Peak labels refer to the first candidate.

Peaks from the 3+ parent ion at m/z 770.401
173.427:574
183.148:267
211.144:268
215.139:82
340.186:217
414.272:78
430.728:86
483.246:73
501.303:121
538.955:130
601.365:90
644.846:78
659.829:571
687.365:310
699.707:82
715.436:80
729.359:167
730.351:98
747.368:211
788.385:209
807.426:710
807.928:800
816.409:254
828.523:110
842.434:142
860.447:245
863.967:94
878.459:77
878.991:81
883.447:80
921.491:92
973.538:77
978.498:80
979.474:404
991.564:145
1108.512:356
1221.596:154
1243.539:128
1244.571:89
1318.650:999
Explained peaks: 183.148 is internal-IP-CO, 211.144 is internal-IP, 215.139 is internal-TL, 340.186 is internal-PLE, 414.272 is y4, 501.303 is y5, 659.829 is y12(2+), 687.365 is y7, 747.368 is b7-H2O, 816.409 is y8, 860.447 is b8-H2O, 878.459 is b8, 973.538 is b9-H2O, 979.474 is y9, 1108.512 is y10, 1221.596 is y11, 1318.650 is y12
Sequence: QFSISTTLIPLEYEGESGPIK (prob. 0.90)
PTMs: none
Share of listed intensity explained: 53%
Cleavages seen: 9 of 20
Source protein: Elongation factor G (WMQ36_20370, A0ABV1DAC9)
Observed mass: 2308.181 Da
Stretches of unproven order: Q1-L8, G15-E16, G18-K21

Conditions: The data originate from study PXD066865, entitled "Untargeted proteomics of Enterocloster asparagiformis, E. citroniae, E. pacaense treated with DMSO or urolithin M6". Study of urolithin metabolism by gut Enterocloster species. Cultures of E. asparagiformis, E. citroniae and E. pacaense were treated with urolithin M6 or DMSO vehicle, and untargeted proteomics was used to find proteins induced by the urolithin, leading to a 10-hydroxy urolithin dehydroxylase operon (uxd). Conditions of this sample: material: cell lysate; treatment: vehicle (DMSO); time: 4 h. Digestion protease: trypsin. Instrument | Orbitrap Fusion.